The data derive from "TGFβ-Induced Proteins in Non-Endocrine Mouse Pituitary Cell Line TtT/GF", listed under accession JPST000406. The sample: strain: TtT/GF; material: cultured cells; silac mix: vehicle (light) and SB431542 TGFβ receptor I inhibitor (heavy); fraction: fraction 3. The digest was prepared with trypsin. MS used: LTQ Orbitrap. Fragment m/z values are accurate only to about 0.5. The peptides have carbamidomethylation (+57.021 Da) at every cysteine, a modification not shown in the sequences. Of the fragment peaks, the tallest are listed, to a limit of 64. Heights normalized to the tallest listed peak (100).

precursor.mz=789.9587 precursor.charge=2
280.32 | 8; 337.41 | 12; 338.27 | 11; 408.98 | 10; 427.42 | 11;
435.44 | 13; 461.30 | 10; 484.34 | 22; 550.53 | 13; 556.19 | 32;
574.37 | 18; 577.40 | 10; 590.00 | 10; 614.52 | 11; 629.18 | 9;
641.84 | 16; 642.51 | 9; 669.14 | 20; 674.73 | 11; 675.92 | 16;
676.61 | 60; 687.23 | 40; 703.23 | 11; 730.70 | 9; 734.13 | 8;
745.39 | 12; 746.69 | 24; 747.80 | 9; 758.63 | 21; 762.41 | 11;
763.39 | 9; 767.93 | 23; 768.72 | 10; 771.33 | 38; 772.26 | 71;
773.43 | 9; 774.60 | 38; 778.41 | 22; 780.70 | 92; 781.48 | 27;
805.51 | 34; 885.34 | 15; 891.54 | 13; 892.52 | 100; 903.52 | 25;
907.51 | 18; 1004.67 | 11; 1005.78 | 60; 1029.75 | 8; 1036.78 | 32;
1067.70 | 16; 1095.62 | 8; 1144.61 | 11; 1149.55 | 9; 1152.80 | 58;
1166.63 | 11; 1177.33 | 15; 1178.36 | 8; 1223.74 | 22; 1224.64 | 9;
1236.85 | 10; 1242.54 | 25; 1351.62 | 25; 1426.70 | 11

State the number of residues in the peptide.
Its length is 14 residues.

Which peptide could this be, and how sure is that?
ELLAFLSEPEILAK[+6.0201]
Est. probability: 0.99
Runners-up: none

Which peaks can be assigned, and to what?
{"y3": 337.41, "b4": 427.42, "b5-H2O": 556.19, "b5": 574.37, "y12++": 669.14, "y6": 676.61, "b6": 687.23, "b7": 774.60, "precursor-H2O++": 780.70, "y7": 805.51, "y8": 892.52, "b8": 903.52, "y9": 1005.78, "y10": 1152.80, "y11": 1223.74, "b11": 1242.54, "b13": 1426.70}

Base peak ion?
m/z 892.52 = y8; the last 8 residues (SEPEILAK), charge 1+.